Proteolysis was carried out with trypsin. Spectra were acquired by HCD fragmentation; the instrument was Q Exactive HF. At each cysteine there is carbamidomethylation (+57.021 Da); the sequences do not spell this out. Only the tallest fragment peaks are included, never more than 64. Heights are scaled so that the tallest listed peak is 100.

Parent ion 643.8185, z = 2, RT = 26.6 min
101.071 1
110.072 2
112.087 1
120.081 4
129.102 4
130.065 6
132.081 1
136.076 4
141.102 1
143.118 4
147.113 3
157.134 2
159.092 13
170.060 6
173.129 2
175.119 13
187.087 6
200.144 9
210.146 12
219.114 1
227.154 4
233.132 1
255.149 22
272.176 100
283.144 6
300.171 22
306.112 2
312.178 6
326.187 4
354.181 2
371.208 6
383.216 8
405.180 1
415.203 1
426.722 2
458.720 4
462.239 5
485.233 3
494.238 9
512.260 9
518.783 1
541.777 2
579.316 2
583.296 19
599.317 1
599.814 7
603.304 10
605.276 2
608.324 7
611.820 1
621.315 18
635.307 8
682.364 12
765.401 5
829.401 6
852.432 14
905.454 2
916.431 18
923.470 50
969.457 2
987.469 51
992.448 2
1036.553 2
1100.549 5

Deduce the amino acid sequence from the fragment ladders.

A precursor at m/z 643.8185 with charge 2+ means a neutral mass of 1285.622 Da.

Starting from water plus a proton (19.018), the y series reads from the C-terminus:
y1 175.119: +156.101 = R
y2 312.178: +137.059 = H
y3 383.216: +71.038 = A
y4 512.260: +129.044 = E
y5 583.296: +71.036 = A
y6 682.364: +99.068 = V
y7 829.401: +147.037 = M(+15.99)
y8 916.431: +87.030 = S
y9 987.469: +71.038 = A
y10 1100.549: +113.080 = L/I
Spacing between the final y ion and MH+: 186.08 = W

b series | from N-terminus | start H+ (1.007):
b2 300.171: +299.164 = a gap that may be L/I + W (this step gives no order)
b3 371.208: +71.037 = A
b5 605.276: +234.068 = a gap that may be M(+15.99) + S (this step gives no order)

For the matched peptide, WIASM[Oxidation]VAEAHR, the calculated mass is 1285.624 Da. The mass differences alone cannot distinguish L from I.

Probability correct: 0.99
Fragment ions:
mz,ion
110.072,imm(H)
112.087,imm(R-17)
159.092,imm(W)
175.119,y1
272.176,a2
283.144,y5-18^2
300.171,b2
306.112,int ASM[Oxidation]
312.178,y2
371.208,b3
383.216,y3
405.180,int ASM[Oxidation]V
415.203,y7^2
426.722,y8-64^2
458.720,y8^2
462.239,y9-64^2
485.233,y9-18^2
494.238,y9^2
512.260,y4
541.777,y10-18^2
583.296,y5
605.276,b5
611.820,prec-64^2
635.307,prec-17^2
682.364,y6
765.401,y7-64
829.401,y7
852.432,y8-64
916.431,y8
923.470,y9-64
969.457,y9-18
987.469,y9
1036.553,y10-64
1100.549,y10